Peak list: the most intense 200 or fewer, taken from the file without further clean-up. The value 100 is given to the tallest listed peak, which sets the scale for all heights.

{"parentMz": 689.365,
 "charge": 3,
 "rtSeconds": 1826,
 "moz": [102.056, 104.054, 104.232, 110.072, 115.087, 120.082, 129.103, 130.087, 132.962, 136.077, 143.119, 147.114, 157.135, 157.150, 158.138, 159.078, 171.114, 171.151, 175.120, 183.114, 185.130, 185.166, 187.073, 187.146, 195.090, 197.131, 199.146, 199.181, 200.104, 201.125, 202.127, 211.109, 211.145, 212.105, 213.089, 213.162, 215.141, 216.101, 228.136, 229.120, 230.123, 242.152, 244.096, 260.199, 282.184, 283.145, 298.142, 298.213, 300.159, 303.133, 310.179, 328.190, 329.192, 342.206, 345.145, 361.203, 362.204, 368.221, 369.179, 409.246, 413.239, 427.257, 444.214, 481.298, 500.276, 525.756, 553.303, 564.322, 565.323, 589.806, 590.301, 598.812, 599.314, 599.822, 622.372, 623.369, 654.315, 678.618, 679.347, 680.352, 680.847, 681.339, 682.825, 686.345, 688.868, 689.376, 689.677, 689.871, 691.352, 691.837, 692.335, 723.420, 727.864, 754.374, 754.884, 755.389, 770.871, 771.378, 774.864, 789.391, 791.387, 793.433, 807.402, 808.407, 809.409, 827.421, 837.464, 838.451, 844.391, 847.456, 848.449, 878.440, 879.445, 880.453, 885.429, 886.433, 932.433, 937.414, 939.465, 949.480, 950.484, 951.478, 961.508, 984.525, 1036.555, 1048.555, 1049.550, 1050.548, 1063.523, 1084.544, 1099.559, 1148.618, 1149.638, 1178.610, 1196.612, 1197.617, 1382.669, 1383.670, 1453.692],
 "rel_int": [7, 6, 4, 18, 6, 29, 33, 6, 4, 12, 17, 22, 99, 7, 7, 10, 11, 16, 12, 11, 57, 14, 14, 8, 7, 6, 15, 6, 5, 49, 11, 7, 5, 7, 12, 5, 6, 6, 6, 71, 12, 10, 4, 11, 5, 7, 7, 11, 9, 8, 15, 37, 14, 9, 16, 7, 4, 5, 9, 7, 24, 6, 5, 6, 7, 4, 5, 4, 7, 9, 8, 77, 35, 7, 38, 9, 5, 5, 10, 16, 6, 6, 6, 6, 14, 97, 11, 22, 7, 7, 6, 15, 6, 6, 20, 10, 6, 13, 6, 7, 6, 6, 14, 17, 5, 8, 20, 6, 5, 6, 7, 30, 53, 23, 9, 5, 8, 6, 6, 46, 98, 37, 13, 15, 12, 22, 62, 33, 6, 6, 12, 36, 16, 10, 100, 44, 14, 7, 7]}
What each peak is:
* 147.114 = y1+
* 260.199 = y2+
* 622.372 = y5+
* 723.420 = y6+
* 837.464 = y7+
* 984.525 = y8+
* 1099.559 = y9+
* 1196.612 = y10+
* 598.812 = y10++
* 1382.669 = y12+
* 691.837 = y12++
* 1453.692 = y13+
* 770.871 = y14++
* 827.421 = y15++
* 185.130 = b2+
* 298.213 = b3+
* 413.239 = b4+
* 129.103 = y1-H2O+
* 130.087 = y1-NH3+
* 1178.610 = y10-H2O+
* 589.806 = y10-H2O++
* 654.315 = y11-H2O++
* 682.825 = y12-H2O++
* 157.135 = a2+
* 216.101 = int(SAG)
* 342.206 = int(ILD)
* 345.145 = int(SAGE)
* 102.056 = immonium E
* 110.072 = immonium H
* 120.082 = immonium F
* 158.138 = a2+ isotope
* 599.314 = y10++ isotope
* 692.335 = y12++ isotope
* 1197.617 = y10+ isotope
* 1383.670 = y12+ isotope
First choice: AILDLSAGEPDFNTPQHIK
How sure: high, 99%
Other candidates: none
PTMs: none; Chemical formula: C92H144N24O30; Calculated monoisotopic mass: 2065.0480 Da; Matched intensity: 35%; Backbone bonds with an ion: 14 of 18; Order taken from the database: A1-I2, G8-E9, P15-H17
Probable co-eluting peptide: EVVVAAQDELFR [z=2] - y1+ 175.120, b2+ 229.120, b3+ 328.190, b4+ 427.257, y5+ 679.347, y6+ 807.402, y7+ 878.440, y8+ 949.480, y9+ 1048.555

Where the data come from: Recorded for this sample: material: cells; genotype: wild type; treatment: electron donor: methanol; dose: 20 mM; medium: sulfate basal medium with cobalt and vitamin B12; time: mid-exponential phase. Proteins were cut into peptides with trypsin. The spectra come from Orbitrap Exploris 480, and fragmentation was by HCD.